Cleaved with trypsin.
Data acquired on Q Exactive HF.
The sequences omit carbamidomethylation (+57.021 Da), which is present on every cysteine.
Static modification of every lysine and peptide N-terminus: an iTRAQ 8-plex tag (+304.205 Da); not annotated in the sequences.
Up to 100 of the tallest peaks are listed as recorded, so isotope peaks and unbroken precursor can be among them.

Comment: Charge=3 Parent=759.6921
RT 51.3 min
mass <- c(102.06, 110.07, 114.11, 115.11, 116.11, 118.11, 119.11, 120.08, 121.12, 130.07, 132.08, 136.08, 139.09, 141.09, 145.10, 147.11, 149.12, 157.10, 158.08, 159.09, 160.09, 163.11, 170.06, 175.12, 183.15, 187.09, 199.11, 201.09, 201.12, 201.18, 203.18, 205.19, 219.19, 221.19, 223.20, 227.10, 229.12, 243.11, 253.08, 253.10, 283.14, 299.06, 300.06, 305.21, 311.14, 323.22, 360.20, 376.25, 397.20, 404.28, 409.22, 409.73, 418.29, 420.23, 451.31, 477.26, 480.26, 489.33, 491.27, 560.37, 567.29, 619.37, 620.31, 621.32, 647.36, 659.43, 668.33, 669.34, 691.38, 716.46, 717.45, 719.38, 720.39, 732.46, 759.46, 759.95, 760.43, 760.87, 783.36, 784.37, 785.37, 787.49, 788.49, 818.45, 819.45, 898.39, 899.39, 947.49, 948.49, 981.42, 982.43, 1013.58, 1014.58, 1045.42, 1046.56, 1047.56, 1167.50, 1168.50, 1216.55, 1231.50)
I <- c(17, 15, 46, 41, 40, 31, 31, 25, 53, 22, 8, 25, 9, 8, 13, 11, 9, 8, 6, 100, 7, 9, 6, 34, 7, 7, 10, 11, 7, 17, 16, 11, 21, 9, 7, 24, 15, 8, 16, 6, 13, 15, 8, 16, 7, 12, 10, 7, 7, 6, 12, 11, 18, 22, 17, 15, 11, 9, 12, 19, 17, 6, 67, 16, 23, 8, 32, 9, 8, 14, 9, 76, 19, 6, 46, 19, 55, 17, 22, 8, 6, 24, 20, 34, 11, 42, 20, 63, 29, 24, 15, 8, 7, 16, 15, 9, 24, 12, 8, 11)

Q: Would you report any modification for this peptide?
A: Yes, it has oxidation on M9.

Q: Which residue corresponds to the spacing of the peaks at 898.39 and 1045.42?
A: Subtraction gives 147.03, which matches the residue mass of methionine (M) with oxidation (147.04).

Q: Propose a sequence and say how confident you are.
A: DAEVVEVWM(+15.99)DDTSASFR
Probability: 0.99

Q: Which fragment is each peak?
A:
m/z 159.09: immonium W
m/z 719.38: b4
m/z 620.31: b3
m/z 947.49: b6
m/z 121.12: tag reporter
m/z 114.11: tag reporter
m/z 898.39: y8
m/z 115.11: tag reporter
m/z 116.11: tag reporter
m/z 818.45: b5
m/z 175.12: y1
m/z 668.33: y6
m/z 119.11: tag reporter
m/z 118.11: tag reporter
m/z 948.49: b6 13C
m/z 1167.50: y10-CH4SO
m/z 981.42: y9-CH4SO
m/z 420.23: b1
m/z 783.36: y7
m/z 899.39: y8 13C
m/z 720.39: b4 13C
m/z 567.29: y5
m/z 102.06: immonium E
m/z 1045.42: y9
m/z 621.32: b3 13C
m/z 1046.56: b7
m/z 982.43: y9-CH4SO 13C
m/z 229.12: int EV
m/z 409.22: y3
m/z 491.27: b2
m/z 1168.50: y10-CH4SO 13C
m/z 201.09: int AE
m/z 480.26: y4
m/z 1231.50: y10
m/z 819.45: b5 13C
m/z 669.34: y6 13C
m/z 1047.56: b7 13C
m/z 784.37: y7 13C
m/z 201.12: int EV-CO
m/z 785.37: y7 13C2

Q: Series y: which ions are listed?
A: y1, y3, y4, y5, y6, y7, y8, y9 and y10.

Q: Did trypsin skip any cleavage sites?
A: Zero.

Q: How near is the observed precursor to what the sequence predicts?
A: Since the calculated m/z is 759.6931, the error works out to -1.3 ppm.